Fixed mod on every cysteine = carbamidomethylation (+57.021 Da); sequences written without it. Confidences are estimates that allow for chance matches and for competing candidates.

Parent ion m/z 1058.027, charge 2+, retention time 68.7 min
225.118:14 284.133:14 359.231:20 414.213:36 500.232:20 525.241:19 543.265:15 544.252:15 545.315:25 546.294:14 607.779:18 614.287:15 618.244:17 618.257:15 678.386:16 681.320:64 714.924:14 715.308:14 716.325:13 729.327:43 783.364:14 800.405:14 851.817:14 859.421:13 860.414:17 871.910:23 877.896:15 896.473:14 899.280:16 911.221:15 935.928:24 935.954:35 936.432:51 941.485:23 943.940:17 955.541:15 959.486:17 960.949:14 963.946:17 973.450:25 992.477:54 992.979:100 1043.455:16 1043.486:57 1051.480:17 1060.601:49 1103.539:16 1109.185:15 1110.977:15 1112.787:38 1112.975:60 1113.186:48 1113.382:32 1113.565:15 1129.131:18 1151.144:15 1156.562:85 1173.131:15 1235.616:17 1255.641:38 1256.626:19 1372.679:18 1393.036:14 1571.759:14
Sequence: VHTVEDYQAIVDAEWNIL
Probability correct: 90%
Mods: none
Elemental formula: C96H143N23O31
Intensity explained: 38%
Cleavages seen: 8 of 17
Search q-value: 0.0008
From protein: T-complex protein 1 subunit eta (CCT7, Q99832)
Residues: 257-274
Species: Homo sapiens
Precursor neutral mass: 2114.039 Da
Annotation: [(359.231, "y3"), (414.213, "int. WNI"), (545.315, "y4"), (681.320, "b6"), (860.414, "y7"), (935.928, "b16^2"), (936.432, "b16^2 M+1"), (941.485, "y8-H2O"), (959.486, "y8"), (992.477, "b17^2"), (992.979, "b17^2 M+1"), (1043.486, "b9"), (1156.562, "b10"), (1255.641, "b11")]

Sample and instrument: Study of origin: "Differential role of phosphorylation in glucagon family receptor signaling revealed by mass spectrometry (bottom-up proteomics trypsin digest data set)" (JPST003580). The biological source of the sample is Homo sapiens. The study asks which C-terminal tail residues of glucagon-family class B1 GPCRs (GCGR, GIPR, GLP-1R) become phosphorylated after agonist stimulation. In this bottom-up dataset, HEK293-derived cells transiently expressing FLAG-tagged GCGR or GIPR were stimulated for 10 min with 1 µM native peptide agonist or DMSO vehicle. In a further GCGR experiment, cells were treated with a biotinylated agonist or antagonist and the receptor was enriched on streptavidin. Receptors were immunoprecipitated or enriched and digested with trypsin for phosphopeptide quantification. Sample details: strain: FreeStyle 293-F; material: cells; treatment: vehicle (DMSO); time: 10 min. Proteolytic enzyme: trypsin.